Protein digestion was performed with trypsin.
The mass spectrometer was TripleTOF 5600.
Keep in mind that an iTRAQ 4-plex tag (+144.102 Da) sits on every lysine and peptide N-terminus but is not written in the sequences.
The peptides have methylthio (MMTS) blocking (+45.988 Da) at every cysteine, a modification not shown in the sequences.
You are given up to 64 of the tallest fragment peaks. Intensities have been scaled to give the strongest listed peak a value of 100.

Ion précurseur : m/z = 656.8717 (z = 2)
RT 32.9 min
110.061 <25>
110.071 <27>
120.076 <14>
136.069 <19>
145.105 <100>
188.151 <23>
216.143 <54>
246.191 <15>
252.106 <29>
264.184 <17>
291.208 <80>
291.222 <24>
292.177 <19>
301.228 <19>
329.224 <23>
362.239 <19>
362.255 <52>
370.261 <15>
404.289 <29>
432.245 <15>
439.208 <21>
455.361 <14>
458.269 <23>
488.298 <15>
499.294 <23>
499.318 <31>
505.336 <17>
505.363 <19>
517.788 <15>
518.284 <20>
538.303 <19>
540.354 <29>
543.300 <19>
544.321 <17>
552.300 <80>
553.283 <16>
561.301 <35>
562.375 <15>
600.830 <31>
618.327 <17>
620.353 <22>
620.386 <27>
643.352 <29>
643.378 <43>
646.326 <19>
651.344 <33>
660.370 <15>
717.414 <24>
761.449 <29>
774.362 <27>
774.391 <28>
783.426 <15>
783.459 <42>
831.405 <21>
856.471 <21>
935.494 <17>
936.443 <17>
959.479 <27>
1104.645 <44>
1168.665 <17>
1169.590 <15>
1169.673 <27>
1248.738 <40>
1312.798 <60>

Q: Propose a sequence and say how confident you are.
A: FM(+15.99)IYVHAK
Est. probability: 0.99

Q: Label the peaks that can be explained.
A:
mz,ion
110.071,imm. H
264.184,a1
291.222,y1
292.177,b1
362.255,y2
439.208,b2
499.318,y3
552.300,b3
761.449,y5

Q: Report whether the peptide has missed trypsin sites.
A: No, none.